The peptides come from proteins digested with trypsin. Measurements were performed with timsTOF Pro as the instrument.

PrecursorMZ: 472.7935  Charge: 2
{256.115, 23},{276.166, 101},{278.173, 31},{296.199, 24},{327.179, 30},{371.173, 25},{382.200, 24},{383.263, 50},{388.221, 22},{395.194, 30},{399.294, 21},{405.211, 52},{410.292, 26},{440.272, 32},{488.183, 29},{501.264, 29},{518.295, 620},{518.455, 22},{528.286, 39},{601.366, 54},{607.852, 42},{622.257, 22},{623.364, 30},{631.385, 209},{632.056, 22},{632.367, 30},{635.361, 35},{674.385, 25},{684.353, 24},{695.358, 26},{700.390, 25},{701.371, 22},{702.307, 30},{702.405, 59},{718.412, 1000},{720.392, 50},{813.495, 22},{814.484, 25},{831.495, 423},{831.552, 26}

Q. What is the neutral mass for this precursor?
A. Result 943.572 Da; calc: (m/z − 1.00728) × 2.

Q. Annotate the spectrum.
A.
276.166 y2+
296.199 b3-H2O+
405.211 y3+
501.264 y4-NH3+
518.295 y4+
631.385 y5+
718.412 y6+
831.495 y7+

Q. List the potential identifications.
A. {"LLSLIETR": "99%"}